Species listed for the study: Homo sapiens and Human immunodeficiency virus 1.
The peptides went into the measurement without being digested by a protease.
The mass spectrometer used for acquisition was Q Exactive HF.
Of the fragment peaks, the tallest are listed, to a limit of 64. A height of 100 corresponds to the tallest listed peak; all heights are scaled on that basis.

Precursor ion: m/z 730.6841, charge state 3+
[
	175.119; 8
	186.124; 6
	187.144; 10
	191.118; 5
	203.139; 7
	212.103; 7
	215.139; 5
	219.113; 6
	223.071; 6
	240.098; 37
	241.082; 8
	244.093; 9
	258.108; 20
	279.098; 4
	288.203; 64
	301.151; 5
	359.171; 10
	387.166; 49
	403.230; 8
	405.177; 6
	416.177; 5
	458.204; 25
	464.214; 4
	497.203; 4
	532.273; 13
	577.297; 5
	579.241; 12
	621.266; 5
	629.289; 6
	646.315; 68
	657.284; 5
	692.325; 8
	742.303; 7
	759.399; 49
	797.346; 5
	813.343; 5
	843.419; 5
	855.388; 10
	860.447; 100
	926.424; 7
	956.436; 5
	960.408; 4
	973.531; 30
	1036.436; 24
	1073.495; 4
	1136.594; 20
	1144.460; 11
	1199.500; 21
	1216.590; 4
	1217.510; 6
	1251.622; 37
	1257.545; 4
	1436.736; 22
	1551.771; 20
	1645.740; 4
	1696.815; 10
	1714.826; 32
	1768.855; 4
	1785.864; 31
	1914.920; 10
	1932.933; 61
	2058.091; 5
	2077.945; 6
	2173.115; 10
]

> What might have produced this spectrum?
  EQFAYDGKDYLTLNEDLR (99%)

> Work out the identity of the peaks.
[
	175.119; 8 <y1>
	186.124; 6 <internal GK>
	187.144; 10 <internal LT-CO>
	191.118; 5 <internal FA-CO>
	203.139; 7 <unassigned>
	212.103; 7 <unassigned>
	215.139; 5 <internal LT>
	219.113; 6 <internal FA>
	223.071; 6 <unassigned>
	240.098; 37 <b2-H2O>
	241.082; 8 <b2-NH3>
	244.093; 9 <internal NE>
	258.108; 20 <b2>
	279.098; 4 <internal YD>
	288.203; 64 <y2>
	301.151; 5 <internal DGK>
	359.171; 10 <unassigned>
	387.166; 49 <b3-H2O>
	403.230; 8 <y3>
	405.177; 6 <b3>
	416.177; 5 <internal DGKD>
	458.204; 25 <b4-H2O>
	464.214; 4 <internal YDGK>
	497.203; 4 <internal FAYD>
	532.273; 13 <y4>
	577.297; 5 <unassigned>
	579.241; 12 <unassigned>
	621.266; 5 <b5-H2O>
	629.289; 6 <y5-NH3>
	646.315; 68 <y5>
	657.284; 5 <b11-NH3 2+>
	692.325; 8 <unassigned>
	742.303; 7 <unassigned>
	759.399; 49 <y6>
	797.346; 5 <unassigned>
	813.343; 5 <unassigned>
	843.419; 5 <y7-NH3>
	855.388; 10 <unassigned>
	860.447; 100 <y7>
	926.424; 7 <unassigned>
	956.436; 5 <unassigned>
	960.408; 4 <unassigned>
	973.531; 30 <y8>
	1036.436; 24 <b9-H2O>
	1073.495; 4 <unassigned>
	1136.594; 20 <y9>
	1144.460; 11 <unassigned>
	1199.500; 21 <b10-H2O>
	1216.590; 4 <unassigned>
	1217.510; 6 <b10>
	1251.622; 37 <y10>
	1257.545; 4 <unassigned>
	1436.736; 22 <y12>
	1551.771; 20 <y13>
	1645.740; 4 <unassigned>
	1696.815; 10 <y14-H2O>
	1714.826; 32 <y14>
	1768.855; 4 <unassigned>
	1785.864; 31 <y15>
	1914.920; 10 <y16-H2O>
	1932.933; 61 <y16>
	2058.091; 5 <unassigned>
	2077.945; 6 <unassigned>
	2173.115; 10 <unassigned>
]

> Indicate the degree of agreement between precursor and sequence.
Calc. m/z 730.6832, error +1.3 ppm.

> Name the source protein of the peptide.
HLA class I histocompatibility antigen, alpha chain E (HLA-E, P13747, Homo sapiens), residues 135 to 152.

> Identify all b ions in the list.
b2, b3 and b10.